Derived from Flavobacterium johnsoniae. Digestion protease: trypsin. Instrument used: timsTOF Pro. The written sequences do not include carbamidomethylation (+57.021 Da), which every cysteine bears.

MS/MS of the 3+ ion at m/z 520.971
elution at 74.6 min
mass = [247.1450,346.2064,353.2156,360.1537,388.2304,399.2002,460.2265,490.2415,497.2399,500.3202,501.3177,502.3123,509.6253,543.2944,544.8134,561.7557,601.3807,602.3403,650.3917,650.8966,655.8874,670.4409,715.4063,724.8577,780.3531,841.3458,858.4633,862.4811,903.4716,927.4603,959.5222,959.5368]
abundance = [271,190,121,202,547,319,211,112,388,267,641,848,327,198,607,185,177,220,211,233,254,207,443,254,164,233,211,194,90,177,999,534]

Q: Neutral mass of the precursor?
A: 1559.891 Da, the result of (m/z minus 1.00728) times 3.

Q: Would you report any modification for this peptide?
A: No reportable modification.

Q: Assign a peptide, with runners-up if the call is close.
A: NFVLKPFDVINVR [99%]

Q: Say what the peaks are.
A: 388.2304 = y3 +NVR | 501.3177 = y4 +I | 715.4063 = y6 +DV | 862.4811 = y7 +F | 959.5368 = y8 +P | 650.3917 = y11²⁺ +VLK | 360.1537 = int PFD | 650.8966 = y11²⁺ isotope

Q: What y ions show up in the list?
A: y3, y4, y6, y7, y8 and y11.

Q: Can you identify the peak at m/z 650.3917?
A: Ion: y11²⁺. m/z: 650.3917. Corresponds to the last 11 residues (VLKPFDVINVR), charge 2+.